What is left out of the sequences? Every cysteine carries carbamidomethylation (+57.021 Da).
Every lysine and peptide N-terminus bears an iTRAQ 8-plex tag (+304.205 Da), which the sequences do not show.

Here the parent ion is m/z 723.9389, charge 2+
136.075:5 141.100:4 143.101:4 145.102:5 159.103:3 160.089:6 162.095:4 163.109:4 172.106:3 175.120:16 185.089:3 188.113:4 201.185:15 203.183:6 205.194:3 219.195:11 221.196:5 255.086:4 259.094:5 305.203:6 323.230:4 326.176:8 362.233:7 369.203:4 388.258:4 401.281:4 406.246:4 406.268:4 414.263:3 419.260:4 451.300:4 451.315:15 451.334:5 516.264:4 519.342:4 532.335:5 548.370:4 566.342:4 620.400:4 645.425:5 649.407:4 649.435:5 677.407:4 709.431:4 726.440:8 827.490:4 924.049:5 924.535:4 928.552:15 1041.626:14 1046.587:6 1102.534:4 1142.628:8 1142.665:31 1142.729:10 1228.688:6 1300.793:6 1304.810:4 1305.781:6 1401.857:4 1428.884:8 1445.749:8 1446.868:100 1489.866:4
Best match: TLTTPVELIR
Confidence: high
Modified residues: only the fixed ones
Formula: C58[13C]7H115N16[15N]O19
Calculated monoisotopic mass: 1445.8760 Da
Intensity explained: 37%
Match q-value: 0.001
Precursor neutral mass: 1445.863 Da
Order not fixed by the main ion series: P5-E7
Fragment matches: 175.120: y1 +R, 401.281: y3 +LI, 726.440: y6 +PVE, 827.490: y7 +T, 928.552: y8 +T, 1041.626: y9 +L, 406.268: b1 +T, 519.342: b2 +L, 620.400: b3 +T, 1046.587: b7, 709.431: y6-NH3, 1446.868: prec

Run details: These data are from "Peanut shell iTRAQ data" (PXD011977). The origin of the sample is Arachis hypogaea. Sample conditions: run type: fraction series; material: shell; extract: high-pH reversed-phase peptide fraction; itraq channels: mixed treatment conditions. Peptides were generated by digestion with trypsin. The instrument in this experiment was TripleTOF 5600.